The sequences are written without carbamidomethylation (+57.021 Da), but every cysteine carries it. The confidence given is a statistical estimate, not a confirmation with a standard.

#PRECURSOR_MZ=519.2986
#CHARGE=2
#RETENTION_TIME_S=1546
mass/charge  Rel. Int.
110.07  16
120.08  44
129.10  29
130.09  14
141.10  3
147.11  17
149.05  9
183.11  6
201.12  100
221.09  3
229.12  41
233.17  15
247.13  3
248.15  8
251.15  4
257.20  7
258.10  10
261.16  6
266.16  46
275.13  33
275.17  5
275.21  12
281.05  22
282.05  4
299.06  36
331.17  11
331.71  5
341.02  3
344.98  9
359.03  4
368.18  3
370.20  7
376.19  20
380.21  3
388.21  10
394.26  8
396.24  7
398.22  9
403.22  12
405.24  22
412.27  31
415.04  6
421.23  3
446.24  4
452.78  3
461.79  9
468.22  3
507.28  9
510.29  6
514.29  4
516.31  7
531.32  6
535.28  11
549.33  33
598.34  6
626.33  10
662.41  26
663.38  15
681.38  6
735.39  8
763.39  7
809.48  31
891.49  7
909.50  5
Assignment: DLFLHHKK
Est. probability: 99%
PTMs: none
Elemental formula: C49H76N14O11
Explained intensity: 77%
Precursor neutral mass: 1036.583 Da
Order taken from the database: none
Peaks accounted for: 201.12 (a_2), 266.16 (internal HK), 120.08 (immonium F), 229.12 (b_2), 275.13 (internal HH), 549.33 (y_4), 412.27 (y_3), 809.48 (y_6), 129.10 (y_1-H2O), 662.41 (y_5), 405.24 (y_6 2+), 376.19 (b_3), 147.11 (y_1), 110.07 (immonium H), 233.17 (internal LF-CO), 130.09 (y_1-NH3), 275.21 (y_2), 403.22 (internal HHK), 535.28 (internal FLHH), 388.21 (internal LHH), 626.33 (b_5), 398.22 (internal FLH), 461.79 (y_7 2+), 394.26 (y_3-H2O), 735.39 (a_6), 516.31 (internal LHHK), 763.39 (b_6), 257.20 (y_2-H2O), 891.49 (b_7), 531.32 (y_4-H2O), 261.16 (internal LF), 510.29 (prec-H2O 2+), 598.34 (a_5), 275.17 (y_4 2+), 331.71 (y_5 2+), 251.15 (internal LH), 446.24 (b_7 2+), 247.13 (internal HH-CO)

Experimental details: Biological source: Homo sapiens. Digest: trypsin. Fragmentation used: HCD.